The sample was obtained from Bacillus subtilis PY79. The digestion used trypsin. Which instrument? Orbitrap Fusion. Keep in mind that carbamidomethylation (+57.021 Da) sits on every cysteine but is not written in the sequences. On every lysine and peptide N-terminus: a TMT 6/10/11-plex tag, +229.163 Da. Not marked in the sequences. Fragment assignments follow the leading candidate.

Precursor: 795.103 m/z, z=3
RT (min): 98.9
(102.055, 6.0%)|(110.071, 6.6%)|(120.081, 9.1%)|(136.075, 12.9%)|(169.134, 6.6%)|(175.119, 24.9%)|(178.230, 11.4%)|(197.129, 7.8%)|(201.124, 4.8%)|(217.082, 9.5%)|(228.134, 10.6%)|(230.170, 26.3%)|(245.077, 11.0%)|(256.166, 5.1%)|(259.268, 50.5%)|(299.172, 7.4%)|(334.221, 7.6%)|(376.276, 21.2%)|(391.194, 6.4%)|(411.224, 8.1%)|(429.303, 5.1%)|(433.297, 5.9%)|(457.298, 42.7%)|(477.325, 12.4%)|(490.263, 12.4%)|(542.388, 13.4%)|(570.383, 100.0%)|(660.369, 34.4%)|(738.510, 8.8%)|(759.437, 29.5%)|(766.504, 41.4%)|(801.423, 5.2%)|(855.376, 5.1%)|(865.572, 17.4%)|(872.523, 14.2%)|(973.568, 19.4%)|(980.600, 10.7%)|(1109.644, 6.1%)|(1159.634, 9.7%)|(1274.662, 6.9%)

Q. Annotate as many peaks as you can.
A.
mz,ion
175.12,y1
391.19,y3
490.26,y4
660.37,y6
759.44,y7
872.52,y8
973.57,y9
1159.63,y11
1274.66,y12
457.30,b3
570.38,b4
766.50,b6
865.57,b7
980.60,b8
1109.64,b9
429.30,a3
542.39,a4
738.51,a6
169.13,int. PV-28
197.13,int. PV
201.12,int. VT
217.08,int. TD
245.08,int. DE
411.22,int. PVVD
102.06,imm. E
230.17,cleaved tag

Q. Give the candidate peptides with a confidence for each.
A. VGAIPVVDEDGETLVGIVTDR (99%)

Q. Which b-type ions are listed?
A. b3, b4, b6, b7, b8 and b9.

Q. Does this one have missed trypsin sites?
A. None present.

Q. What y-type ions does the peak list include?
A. y1, y3, y4, y6, y7, y8, y9, y11 and y12.